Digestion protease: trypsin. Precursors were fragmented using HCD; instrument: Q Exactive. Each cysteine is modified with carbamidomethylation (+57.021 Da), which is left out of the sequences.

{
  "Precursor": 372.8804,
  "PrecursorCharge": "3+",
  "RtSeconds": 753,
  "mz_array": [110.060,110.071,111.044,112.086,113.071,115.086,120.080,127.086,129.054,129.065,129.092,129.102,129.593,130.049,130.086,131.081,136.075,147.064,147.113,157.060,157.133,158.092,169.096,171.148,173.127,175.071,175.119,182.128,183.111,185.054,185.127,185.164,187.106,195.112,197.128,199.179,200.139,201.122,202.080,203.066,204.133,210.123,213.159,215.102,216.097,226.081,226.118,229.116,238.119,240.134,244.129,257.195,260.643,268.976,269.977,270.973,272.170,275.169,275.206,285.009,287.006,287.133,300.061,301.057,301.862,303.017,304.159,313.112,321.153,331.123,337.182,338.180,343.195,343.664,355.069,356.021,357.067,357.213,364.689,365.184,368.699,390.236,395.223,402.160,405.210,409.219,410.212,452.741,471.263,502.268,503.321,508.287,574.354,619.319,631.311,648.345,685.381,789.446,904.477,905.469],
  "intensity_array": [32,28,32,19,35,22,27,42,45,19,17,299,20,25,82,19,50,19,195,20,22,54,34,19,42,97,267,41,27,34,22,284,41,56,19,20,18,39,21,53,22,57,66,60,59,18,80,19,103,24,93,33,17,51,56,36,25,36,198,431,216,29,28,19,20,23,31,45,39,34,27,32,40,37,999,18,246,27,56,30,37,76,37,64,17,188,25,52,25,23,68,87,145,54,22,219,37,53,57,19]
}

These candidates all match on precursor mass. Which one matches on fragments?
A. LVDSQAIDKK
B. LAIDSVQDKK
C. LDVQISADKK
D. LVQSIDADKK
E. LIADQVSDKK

Selected: A, LVDSQAIDKK. Matching b and y ions: 11 for A, 6 for B, 7 for C, 7 for D and 5 for E.

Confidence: 0.99
Peak assignments: 147.113: y1+, 275.206: y2+, 390.236: y3+, 503.321: y4+, 574.354: y5+, 789.446: y7+, 395.223: y7++, 904.477: y8+, 452.741: y8++, 502.268: y9++, 213.159: b2+, 129.102: y1-H2O+, 130.086: y1-NH3+, 257.195: y2-H2O+, 129.593: y2-NH3++, 187.106: y3-NH3++, 685.381: y6-NH3+, 343.195: y6-NH3++, 185.164: a2+, 287.133: SQA internal, 313.112: DSQ-H2O internal, 331.123: DSQ internal, 357.213: IDK internal, 402.160: DSQA internal